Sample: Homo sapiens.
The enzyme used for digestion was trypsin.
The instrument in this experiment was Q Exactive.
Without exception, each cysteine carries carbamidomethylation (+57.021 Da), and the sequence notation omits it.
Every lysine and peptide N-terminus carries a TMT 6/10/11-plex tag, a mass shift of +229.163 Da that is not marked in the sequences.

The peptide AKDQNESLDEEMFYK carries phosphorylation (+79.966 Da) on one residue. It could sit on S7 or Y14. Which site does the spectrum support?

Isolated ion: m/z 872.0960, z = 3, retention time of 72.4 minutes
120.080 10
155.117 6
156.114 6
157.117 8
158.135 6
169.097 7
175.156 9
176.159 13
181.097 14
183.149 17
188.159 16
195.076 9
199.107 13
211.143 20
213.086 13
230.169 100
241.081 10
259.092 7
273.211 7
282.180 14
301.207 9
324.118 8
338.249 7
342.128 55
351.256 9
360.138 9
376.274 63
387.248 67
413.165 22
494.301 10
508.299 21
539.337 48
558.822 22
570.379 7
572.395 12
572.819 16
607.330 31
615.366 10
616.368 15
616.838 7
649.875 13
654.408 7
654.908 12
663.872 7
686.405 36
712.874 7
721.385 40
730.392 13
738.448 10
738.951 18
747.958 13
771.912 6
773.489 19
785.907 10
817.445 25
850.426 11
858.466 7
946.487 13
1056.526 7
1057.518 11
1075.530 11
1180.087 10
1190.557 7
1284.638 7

Take y2 at 539.337, y3 at 686.405 and y4 at 817.445: this evidence fits S7 and not Y14. The modified residue is S7: AKDQNES[Phospho]LDEEMFYK.

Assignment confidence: very high
Peak annotations: 120.08 [imm F], 230.17 [cleaved tag], 241.08 [int EE-H2O], 259.09 [int EE], 273.21 [a1], 301.21 [b1], 376.27 [y1], 387.25 [b3++], 508.30 [b5++], 539.34 [y2], 572.82 [b6++], 607.33 [b7-H3PO4++], 663.87 [b8-H3PO4++], 686.41 [y3], 721.39 [b9-H3PO4++], 773.49 [b3], 785.91 [b10-H3PO4++], 817.45 [y4], 850.43 [b11-H3PO4++], 946.49 [y5], 1057.52 [y6-H2O], 1075.53 [y6], 1190.56 [y7]